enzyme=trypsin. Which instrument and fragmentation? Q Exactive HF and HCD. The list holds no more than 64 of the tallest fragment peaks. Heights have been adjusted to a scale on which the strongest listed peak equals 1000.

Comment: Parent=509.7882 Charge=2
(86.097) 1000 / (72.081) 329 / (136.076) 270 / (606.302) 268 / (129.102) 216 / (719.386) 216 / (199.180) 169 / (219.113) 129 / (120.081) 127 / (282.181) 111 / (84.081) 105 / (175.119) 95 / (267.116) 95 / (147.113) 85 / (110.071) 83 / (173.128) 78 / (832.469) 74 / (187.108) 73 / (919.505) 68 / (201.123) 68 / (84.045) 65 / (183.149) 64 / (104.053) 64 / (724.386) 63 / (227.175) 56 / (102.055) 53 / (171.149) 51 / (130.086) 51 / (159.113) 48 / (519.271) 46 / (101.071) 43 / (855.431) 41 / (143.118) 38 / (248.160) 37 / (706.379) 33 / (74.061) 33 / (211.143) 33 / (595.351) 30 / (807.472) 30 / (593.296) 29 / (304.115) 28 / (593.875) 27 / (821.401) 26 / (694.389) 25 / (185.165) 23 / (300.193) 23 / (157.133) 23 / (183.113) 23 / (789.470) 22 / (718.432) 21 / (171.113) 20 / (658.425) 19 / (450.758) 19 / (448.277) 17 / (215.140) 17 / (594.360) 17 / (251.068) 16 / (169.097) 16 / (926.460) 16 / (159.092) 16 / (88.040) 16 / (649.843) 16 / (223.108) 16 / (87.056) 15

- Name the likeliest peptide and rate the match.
  * VSILSAC(cam)LR: 0.99

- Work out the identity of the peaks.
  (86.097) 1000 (immonium L/I) / (72.081) 329 (immonium V) / (136.076) 270 (?) / (606.302) 268 (y5) / (129.102) 216 (?) / (719.386) 216 (y6) / (199.180) 169 (IL-CO internal) / (219.113) 129 (?) / (120.081) 127 (?) / (282.181) 111 (b3-H2O) / (84.081) 105 (?) / (175.119) 95 (y1) / (267.116) 95 (?) / (147.113) 85 (?) / (110.071) 83 (?) / (173.128) 78 (SI-CO internal) / (832.469) 74 (y7) / (187.108) 73 (b2) / (919.505) 68 (y8) / (201.123) 68 (SI internal) / (84.045) 65 (?) / (183.149) 64 (?) / (104.053) 64 (?) / (724.386) 63 (?) / (227.175) 56 (IL internal) / (102.055) 53 (?) / (171.149) 51 (?) / (130.086) 51 (?) / (159.113) 48 (a2) / (519.271) 46 (y4) / (101.071) 43 (?) / (855.431) 41 (?) / (143.118) 38 (?) / (248.160) 37 (?) / (706.379) 33 (?) / (74.061) 33 (?) / (211.143) 33 (?) / (595.351) 30 (?) / (807.472) 30 (?) / (593.296) 29 (?) / (304.115) 28 (?) / (593.875) 27 (?) / (821.401) 26 (?) / (694.389) 25 (?) / (185.165) 23 (?) / (300.193) 23 (b3) / (157.133) 23 (?) / (183.113) 23 (SI-H2O internal) / (789.470) 22 (?) / (718.432) 21 (?) / (171.113) 20 (?) / (658.425) 19 (?) / (450.758) 19 (?) / (448.277) 17 (?) / (215.140) 17 (?) / (594.360) 17 (?) / (251.068) 16 (?) / (169.097) 16 (b2-H2O) / (926.460) 16 (?) / (159.092) 16 (?) / (88.040) 16 (?) / (649.843) 16 (?) / (223.108) 16 (?) / (87.056) 15 (?)

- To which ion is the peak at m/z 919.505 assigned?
  The signal at m/z 919.505 is annotated y8: the last 8 residues (SILSACLR), charge 1+.

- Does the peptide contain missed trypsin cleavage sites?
  No.

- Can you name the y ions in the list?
  y1, y4, y5, y6, y7 and y8.